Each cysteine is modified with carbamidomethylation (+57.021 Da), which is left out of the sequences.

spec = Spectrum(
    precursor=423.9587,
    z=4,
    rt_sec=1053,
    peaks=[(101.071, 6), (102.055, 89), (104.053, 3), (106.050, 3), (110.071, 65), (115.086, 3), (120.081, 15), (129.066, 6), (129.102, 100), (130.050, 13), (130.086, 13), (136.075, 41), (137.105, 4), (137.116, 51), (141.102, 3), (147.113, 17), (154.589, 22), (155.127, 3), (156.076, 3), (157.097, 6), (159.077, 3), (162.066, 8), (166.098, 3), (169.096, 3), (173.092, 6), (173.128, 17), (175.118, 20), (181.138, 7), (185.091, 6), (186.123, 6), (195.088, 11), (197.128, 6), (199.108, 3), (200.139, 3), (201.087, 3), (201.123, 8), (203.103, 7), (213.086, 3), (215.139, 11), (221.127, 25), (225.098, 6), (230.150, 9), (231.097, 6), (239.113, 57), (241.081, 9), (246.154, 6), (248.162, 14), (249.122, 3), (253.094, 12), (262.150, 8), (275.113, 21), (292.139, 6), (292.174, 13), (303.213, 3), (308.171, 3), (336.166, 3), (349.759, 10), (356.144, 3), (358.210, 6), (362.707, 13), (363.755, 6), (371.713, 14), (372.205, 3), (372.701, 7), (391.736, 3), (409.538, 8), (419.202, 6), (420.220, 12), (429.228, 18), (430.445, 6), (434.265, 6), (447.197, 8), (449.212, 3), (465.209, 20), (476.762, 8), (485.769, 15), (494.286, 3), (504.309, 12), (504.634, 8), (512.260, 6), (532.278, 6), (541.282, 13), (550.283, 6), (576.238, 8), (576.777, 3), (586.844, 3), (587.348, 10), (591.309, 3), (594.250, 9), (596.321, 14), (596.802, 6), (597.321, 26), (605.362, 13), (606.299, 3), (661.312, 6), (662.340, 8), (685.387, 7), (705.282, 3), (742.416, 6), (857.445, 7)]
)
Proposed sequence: HTPEEEIDHTGAKTK, probability 99%
Mods: none
Molecular formula: C71H113N21O27
Monoisotopic mass: 1691.8115 Da
Order taken from the database: H1-T2, G11-K13
What each peak is:
ion	m/z
y1	147.113
y2	248.162
y5	504.309
y6	605.362
y7	742.416
y7 2+	371.713
y8	857.445
y8 2+	429.228
y9 2+	485.769
b2	239.113
b3	336.166
b4	465.209
b5	594.250
y1-H2O	129.102
y1-NH3	130.086
y2-H2O	230.150
y6-H2O	587.348
y7-H2O 2+	362.707
y8-H2O 2+	420.220
y9-H2O 2+	476.762
y10-H2O 2+	541.282
y11-NH3 2+	606.299
b4-H2O	447.197
b5-H2O	576.238
b6-H2O	705.282
a3	308.171
internal-PEE	356.144
internal-TGAK	358.210
imm E	102.055
imm H	110.071

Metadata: The sample was sourced from Homo sapiens. Recorded for this sample: material: cell lysate; method: SILAC, Q Exactive; silac pair: MCF-10A vs MCF-7. MS/MS fragmentation: HCD.